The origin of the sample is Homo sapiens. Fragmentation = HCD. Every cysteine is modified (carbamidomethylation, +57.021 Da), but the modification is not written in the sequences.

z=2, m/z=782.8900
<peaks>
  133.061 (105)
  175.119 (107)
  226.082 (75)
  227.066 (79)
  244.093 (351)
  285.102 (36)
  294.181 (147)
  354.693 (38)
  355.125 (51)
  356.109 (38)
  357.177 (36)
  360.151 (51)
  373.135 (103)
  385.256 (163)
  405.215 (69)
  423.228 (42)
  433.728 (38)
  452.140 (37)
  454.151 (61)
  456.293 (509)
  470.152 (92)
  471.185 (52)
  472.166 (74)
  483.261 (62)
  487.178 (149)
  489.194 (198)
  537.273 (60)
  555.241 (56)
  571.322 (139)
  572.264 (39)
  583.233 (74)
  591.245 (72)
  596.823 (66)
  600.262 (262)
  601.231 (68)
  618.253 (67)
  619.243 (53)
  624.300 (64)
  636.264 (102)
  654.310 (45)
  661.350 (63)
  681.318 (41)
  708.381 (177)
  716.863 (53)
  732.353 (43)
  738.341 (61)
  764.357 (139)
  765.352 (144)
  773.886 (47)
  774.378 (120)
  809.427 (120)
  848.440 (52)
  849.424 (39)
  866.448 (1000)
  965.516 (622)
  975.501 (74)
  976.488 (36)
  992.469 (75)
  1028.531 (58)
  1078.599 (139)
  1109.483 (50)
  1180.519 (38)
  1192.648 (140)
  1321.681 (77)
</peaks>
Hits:
  DQENLVGTHDAPIR	confident, 99%
Modifications: none; Chemical formula: C65H105N21O24; Monoisotopic mass: 1563.7641 Da; Error: +0.8 ppm; Neutral mass: 1563.765 Da; Stretches of unproven order: D1-Q2, P12-I13
Fragment annotation: [(866.448, "y8"), (965.516, "y9"), (456.293, "y4"), (244.093, "b2"), (600.262, "b5"), (708.381, "y6"), (385.256, "y3"), (487.178, "b4"), (1192.648, "y11"), (1078.599, "y10"), (571.322, "y5"), (774.378, "precursor-NH3²⁺"), (809.427, "y7"), (175.119, "y1"), (373.135, "b3"), (470.152, "b4-NH3"), (227.066, "b2-NH3"), (1321.681, "y12"), (226.082, "b2-H2O"), (583.233, "b5-NH3"), (405.215, "y7²⁺"), (596.823, "y11²⁺"), (661.350, "y12²⁺"), (483.261, "y9²⁺"), (738.341, "b7-H2O"), (555.241, "b10²⁺"), (716.863, "y13-NH3²⁺"), (848.440, "y8-H2O"), (355.125, "b3-H2O"), (1109.483, "b10"), (773.886, "precursor-H2O²⁺"), (681.318, "b6-H2O"), (849.424, "y8-NH3"), (572.264, "a5"), (1180.519, "b11"), (433.728, "y8²⁺"), (356.109, "b3-NH3"), (357.177, "ENL internal")]